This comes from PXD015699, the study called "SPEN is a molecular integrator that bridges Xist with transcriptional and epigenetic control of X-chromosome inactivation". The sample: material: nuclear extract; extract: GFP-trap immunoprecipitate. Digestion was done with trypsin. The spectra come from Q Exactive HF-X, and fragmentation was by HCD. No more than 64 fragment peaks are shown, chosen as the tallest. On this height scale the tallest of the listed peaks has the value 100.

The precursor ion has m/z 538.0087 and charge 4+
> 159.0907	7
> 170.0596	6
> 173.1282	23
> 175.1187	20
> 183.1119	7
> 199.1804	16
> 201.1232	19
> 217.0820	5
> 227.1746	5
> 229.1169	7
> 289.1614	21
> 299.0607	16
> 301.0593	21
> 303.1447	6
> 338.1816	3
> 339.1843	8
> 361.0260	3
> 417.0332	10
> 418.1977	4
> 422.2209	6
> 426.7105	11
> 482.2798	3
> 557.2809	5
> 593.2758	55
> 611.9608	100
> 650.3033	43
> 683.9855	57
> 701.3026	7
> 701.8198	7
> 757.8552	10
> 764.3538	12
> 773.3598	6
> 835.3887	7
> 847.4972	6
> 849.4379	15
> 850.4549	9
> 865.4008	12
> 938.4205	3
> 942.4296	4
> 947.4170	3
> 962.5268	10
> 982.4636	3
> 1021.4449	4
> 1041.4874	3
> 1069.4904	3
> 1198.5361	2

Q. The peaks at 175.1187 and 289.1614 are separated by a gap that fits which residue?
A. Delta = 114.0427; match: asparagine (N) (residue mass 114.0429).

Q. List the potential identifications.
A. VTDYRITDFGEFMRENR
Confidence in the match: 99%

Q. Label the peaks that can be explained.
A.
611.96: y14^3+
683.99: y16^3+
593.28: y9^2+
650.30: y15^3+
173.13: a2
289.16: y2
175.12: y1
201.12: b2
849.44: b7
426.71: y6^2+
757.86: y12^2+
183.11: b2-18
835.39: y6-17
557.28: y4-17
217.08: internal TD
1021.44: y8-17

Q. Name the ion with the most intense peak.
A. Assignment for m/z 611.9608: y14^3+, i.e. the last 14 residues (YRITDFGEFMRENR), charge 3+.

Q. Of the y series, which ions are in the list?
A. y1, y2, y6, y9, y12, y14, y15 and y16.